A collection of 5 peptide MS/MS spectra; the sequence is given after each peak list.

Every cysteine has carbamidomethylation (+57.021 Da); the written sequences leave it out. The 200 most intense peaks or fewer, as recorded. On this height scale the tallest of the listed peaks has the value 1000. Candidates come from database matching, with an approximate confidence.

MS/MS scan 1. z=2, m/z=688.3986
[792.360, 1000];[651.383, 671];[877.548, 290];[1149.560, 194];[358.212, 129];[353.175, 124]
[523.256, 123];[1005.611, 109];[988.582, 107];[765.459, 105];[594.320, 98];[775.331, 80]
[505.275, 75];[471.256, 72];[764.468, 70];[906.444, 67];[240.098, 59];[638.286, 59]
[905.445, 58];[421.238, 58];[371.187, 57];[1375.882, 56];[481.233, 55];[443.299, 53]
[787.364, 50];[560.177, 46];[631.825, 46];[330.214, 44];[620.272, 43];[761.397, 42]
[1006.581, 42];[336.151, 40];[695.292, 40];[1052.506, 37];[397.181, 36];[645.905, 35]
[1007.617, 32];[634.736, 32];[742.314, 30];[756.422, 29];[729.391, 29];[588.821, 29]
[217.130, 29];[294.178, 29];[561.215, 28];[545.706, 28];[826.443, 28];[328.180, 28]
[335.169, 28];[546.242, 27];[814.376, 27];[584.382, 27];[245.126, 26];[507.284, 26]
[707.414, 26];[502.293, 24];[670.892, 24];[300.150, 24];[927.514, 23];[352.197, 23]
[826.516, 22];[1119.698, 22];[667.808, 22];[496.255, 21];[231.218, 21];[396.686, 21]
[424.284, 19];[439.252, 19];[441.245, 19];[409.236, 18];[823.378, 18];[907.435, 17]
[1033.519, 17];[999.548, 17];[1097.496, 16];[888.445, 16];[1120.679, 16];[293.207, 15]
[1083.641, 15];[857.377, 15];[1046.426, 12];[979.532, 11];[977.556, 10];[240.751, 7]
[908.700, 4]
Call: EQLQLLPLFFK (almost certain)
Peaks accounted for: 294.178 is y2; 441.245 is y3; 651.383 is y5; 764.468 is y6; 877.548 is y7; 1005.611 is y8; 371.187 is b3; 988.582 is y8-NH3; 240.098 is b2-H2O; 353.175 is b3-H2O; 481.233 is b4-H2O; 594.320 is b5-H2O; 707.414 is b6-H2O; 358.212 is int PLF; 505.275 is int PLFF

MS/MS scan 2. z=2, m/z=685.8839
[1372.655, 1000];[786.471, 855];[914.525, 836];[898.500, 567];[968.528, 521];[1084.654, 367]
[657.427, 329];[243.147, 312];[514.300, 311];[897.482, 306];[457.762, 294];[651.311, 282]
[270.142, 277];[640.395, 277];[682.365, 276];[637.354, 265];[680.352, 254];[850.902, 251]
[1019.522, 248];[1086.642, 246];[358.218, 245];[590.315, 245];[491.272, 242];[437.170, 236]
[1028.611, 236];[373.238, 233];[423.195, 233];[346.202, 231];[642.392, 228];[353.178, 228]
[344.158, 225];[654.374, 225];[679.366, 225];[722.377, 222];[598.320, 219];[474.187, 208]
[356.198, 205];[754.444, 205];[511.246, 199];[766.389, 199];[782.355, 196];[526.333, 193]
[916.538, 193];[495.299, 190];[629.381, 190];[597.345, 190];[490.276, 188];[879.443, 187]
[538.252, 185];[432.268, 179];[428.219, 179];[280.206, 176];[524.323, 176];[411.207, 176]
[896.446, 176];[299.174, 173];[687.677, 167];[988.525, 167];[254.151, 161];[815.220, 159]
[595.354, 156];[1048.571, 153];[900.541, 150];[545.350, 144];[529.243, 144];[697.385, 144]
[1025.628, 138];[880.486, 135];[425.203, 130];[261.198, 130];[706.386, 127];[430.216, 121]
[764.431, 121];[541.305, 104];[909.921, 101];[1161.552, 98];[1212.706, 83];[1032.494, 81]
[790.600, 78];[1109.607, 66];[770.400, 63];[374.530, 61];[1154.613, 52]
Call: SAQGIQELLNVAK (almost certain)
Peaks accounted for: 657.427 is y6; 786.471 is y7; 914.525 is y8; 457.762 is y8^2+; 1084.654 is y10; 1212.706 is y11; 344.158 is b4; 640.395 is y6-NH3

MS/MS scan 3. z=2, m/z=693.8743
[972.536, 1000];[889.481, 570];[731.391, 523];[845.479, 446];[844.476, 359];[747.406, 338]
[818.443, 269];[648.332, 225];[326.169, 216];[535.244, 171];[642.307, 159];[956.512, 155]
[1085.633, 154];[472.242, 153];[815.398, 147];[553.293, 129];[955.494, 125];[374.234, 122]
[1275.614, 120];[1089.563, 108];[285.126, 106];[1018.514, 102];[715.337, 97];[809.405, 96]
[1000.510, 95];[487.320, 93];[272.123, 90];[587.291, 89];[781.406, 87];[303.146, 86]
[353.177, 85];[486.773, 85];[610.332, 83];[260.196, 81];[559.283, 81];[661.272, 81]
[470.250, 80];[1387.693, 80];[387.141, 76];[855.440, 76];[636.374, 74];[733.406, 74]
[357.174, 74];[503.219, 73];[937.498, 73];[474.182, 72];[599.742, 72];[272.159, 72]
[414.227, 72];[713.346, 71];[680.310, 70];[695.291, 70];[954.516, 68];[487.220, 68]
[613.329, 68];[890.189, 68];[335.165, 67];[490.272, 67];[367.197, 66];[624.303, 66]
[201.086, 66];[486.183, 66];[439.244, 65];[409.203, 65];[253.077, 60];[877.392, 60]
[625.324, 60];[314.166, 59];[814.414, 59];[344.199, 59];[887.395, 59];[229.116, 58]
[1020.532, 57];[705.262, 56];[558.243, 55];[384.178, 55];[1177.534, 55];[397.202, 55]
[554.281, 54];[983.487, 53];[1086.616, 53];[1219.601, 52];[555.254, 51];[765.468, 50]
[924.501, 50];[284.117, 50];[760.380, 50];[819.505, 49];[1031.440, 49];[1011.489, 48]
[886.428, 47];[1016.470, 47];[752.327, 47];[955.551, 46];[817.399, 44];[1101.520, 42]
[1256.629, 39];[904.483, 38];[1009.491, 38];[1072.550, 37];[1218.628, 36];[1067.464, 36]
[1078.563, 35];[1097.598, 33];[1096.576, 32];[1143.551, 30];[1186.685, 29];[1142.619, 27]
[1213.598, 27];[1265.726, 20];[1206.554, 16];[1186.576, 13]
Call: EATIQLDELNLK (almost certain)
Peaks accounted for: 260.196 is y2; 374.234 is y3; 487.320 is y4; 731.391 is y6; 844.476 is y7; 972.536 is y8; 486.773 is y8^2+; 1085.633 is y9; 1186.685 is y10; 201.086 is b2; 414.227 is y7-NH3^2+; 954.516 is y8-H2O; 955.494 is y8-NH3; 397.202 is b4-H2O; 357.174 is int QLD

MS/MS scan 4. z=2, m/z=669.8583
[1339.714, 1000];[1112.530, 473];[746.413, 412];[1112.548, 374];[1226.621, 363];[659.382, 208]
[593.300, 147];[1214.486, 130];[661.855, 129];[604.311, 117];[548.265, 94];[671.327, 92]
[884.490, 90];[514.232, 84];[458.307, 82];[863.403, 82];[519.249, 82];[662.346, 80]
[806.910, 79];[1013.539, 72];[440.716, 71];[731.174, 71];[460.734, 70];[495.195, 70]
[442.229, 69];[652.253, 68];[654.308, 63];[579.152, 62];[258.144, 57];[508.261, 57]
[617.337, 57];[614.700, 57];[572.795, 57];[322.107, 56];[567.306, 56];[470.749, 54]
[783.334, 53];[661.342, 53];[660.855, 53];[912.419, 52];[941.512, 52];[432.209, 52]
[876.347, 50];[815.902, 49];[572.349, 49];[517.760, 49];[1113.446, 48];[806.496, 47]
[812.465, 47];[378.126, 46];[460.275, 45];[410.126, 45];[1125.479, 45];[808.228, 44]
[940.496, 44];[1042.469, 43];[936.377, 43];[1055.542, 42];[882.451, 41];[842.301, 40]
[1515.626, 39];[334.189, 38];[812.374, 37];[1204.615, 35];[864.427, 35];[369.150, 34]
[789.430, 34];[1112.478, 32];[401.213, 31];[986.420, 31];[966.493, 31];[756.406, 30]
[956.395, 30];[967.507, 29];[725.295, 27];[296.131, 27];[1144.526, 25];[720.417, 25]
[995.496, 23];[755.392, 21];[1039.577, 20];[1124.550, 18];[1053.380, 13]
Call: LLGDGHSSNLGIR (almost certain)
Peaks accounted for: 458.307 is y4; 572.349 is y5; 659.382 is y6; 746.413 is y7; 940.496 is y9; 470.749 is y9^2+; 1112.548 is y11; 593.300 is b6; 548.265 is y11-NH3^2+; 604.311 is y12-H2O^2+; 863.403 is b9-H2O; 432.209 is b9-H2O^2+; 660.855 is precursor-H2O^2+; 661.342 is precursor-NH3^2+; 369.150 is int GHSS

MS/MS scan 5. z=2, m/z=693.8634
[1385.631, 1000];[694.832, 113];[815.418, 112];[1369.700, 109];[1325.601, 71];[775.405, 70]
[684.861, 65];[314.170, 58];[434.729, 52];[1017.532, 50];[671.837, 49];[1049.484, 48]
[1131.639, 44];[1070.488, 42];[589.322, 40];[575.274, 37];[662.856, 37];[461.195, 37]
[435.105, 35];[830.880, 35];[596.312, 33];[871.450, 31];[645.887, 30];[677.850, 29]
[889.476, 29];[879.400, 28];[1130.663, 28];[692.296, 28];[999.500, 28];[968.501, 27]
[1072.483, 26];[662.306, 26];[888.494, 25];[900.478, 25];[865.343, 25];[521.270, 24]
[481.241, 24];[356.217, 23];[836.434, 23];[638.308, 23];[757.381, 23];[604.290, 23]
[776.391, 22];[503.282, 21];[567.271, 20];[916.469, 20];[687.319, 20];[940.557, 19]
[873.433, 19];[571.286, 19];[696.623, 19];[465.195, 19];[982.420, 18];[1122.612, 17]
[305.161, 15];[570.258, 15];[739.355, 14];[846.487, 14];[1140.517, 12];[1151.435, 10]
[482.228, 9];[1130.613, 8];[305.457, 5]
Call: QQLELLEDDKR (highly likely)
Peaks accounted for: 662.306 is y5; 775.405 is y6; 888.494 is y7; 1017.532 is y8; 1130.613 is y9; 757.381 is y6-H2O; 871.450 is y7-NH3; 999.500 is y8-H2O; 481.241 is b4-H2O; 482.228 is b4-NH3; 684.861 is precursor-H2O^2+

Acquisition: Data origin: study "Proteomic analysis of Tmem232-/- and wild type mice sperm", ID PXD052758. Origin (species): Mus musculus. Proteins were proteolysed with trypsin. The measurements were made on timsTOF Pro. Fragment peaks have been charge-reduced to 1+ wherever their charge could be determined.